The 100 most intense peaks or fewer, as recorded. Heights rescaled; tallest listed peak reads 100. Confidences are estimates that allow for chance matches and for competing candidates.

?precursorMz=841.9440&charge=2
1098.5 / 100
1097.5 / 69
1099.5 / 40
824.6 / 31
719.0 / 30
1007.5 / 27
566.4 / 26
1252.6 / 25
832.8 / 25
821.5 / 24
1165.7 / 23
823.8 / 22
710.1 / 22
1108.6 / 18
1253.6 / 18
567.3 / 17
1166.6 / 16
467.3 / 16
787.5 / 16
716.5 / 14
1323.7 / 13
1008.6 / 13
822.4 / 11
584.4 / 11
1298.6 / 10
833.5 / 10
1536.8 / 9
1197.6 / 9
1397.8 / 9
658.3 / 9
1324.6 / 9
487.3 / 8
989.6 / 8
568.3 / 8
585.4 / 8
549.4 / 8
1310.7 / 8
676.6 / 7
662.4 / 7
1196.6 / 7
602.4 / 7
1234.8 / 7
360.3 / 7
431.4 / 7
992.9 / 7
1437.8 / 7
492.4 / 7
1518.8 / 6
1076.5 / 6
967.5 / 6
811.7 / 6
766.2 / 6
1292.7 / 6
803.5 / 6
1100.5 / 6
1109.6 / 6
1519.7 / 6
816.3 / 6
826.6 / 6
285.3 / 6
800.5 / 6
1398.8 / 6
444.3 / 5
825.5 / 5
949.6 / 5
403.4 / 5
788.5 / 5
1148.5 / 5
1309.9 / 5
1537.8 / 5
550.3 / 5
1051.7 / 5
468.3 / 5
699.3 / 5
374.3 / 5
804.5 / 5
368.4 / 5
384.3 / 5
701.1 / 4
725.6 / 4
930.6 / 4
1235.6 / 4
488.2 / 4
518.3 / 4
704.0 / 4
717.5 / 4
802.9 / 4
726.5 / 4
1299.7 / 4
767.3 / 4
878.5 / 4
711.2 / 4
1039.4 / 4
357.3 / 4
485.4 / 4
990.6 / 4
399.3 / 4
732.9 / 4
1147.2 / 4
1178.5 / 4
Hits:
1. FVLASGTYGANDIQVK	99%
Mods: none
Molecular formula: C76H119N19O24
Theoretical neutral mass: 1681.8675 Da
Error: +3.5 ppm
Cleavages seen: 13 of 15
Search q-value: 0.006
Termini: one end was not made by the enzyme
Residues the ladder does not order: F1-V2, Y8-G9
Peak identities: 357.3 = y3-NH3 | 360.3 = b3 | 374.3 = y3 | 403.4 = a4 | 431.4 = b4 | 487.3 = y4 | 518.3 = b5 | 584.4 = y5-H2O | 602.4 = y5 | 658.3 = b7-H2O | 676.6 = b7 | 710.1 = y14-H2O++ | 716.5 = y6 | 717.5 = y6 isotope | 719.0 = y14++ | 787.5 = y7 | 788.5 = y7 isotope | 821.5 = b8-H2O | 822.4 = b8-H2O isotope | 826.6 = y8-H2O | 832.8 = precursor-H2O++ | 878.5 = b9-H2O | 949.6 = b10-H2O | 967.5 = b10 | 989.6 = y9-H2O | 1007.5 = y9 | 1008.6 = y9 isotope | 1108.6 = y10 | 1109.6 = y10 isotope | 1148.5 = y11-NH3 | 1165.7 = y11 | 1166.6 = y11 isotope | 1196.6 = b12 | 1234.8 = y12-H2O | 1252.6 = y12 | 1253.6 = y12 isotope | 1292.7 = b13-NH3 | 1323.7 = y13 | 1324.6 = y13 isotope | 1437.8 = b14 | 1536.8 = b15 | 1537.8 = b15 isotope

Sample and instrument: The study covers Bathymodiolus thermophilus and Bathymodiolus azoricus. The protein sample was treated with trypsin for digestion. MS2 resolution: low (0.5 m/z tolerance).